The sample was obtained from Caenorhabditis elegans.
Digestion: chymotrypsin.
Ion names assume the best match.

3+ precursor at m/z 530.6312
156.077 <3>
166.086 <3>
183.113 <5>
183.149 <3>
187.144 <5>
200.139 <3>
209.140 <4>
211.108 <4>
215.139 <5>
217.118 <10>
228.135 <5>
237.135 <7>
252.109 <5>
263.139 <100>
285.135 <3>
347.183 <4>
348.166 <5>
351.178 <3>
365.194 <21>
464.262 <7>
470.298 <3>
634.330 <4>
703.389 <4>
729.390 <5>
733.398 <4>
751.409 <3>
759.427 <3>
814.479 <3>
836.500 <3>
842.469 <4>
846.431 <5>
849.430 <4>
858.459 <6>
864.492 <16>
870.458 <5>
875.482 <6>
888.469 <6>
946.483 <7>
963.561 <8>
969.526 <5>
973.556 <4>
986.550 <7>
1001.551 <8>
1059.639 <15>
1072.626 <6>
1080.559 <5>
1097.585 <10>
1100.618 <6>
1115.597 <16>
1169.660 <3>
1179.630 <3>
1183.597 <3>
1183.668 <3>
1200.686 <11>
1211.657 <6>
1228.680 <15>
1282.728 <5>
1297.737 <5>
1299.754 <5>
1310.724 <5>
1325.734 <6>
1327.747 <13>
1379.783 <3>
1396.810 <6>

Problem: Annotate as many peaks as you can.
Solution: 166.086 y1, 263.139 y2, 228.135 b2, 365.194 b3, 464.262 b4, 858.459 b7, 986.550 b8, 1115.597 b9, 1228.680 b10, 1327.747 b11, 211.108 b2-NH3, 347.183 b3-H2O, 348.166 b3-NH3, 703.389 b6-H2O, 969.526 b8-NH3, 1097.585 b9-H2O, 1211.657 b10-NH3, 1310.724 b11-NH3, 200.139 a2, 1200.686 a10, 1299.754 a11, 209.140 internal-HV-CO, 237.135 internal-HV, 252.109 internal-NH, 351.178 internal-NHV, 470.298 internal-KEIV

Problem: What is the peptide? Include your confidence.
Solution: LNHVKEHKEIVPF, 0.99

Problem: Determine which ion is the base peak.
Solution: m/z 263.139: y2, the last 2 residues (PF), charge 1+.

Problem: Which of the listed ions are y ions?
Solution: y1 and y2.